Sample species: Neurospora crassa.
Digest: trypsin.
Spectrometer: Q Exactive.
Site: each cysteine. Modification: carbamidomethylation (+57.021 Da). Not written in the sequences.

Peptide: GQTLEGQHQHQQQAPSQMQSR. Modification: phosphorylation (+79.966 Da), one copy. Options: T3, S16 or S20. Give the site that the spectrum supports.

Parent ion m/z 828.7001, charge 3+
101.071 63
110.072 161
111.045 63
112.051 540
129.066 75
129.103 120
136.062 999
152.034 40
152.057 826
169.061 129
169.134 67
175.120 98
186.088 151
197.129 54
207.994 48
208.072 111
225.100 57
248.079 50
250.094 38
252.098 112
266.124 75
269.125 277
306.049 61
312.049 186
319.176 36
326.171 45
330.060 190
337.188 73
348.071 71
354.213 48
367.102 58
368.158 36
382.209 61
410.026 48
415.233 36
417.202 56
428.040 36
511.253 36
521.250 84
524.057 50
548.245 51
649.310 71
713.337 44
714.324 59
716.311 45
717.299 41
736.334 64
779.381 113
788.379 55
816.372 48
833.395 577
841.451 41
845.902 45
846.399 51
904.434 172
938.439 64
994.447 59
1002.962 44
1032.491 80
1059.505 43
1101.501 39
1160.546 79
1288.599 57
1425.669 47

Fits T3, not S16: y8 at 904.434, y9 at 1032.491 and y10 at 1160.546. There is a fit between y4 at 521.250, y8 at 904.434 and y9 at 1032.491 and T3, and none between y4 at 521.250, y8 at 904.434 and y9 at 1032.491 and S20. The modification is assigned to T3: GQT[+79.9663]LEGQHQHQQQAPSQMQSR.

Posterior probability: 0.99
What each peak is:
imm. Q: 101.071
imm. H: 110.072
b2-NH3: 169.061
y1: 175.120
b2: 186.088
b3-H3PO4: 269.125
b3: 367.102
b4-H3PO4: 382.209
y7 2+: 417.202
b5-H3PO4: 511.253
y4: 521.250
y5: 649.310
y12 2+: 713.337
y6: 736.334
y7-NH3: 816.372
y7: 833.395
y14 2+: 845.902
y14 2+ 13C: 846.399
y8: 904.434
y16 2+: 938.439
y17-NH3 2+: 994.447
y17 2+: 1002.962
y9: 1032.491
y18 2+: 1059.505
y10: 1160.546
y11: 1288.599
y12: 1425.669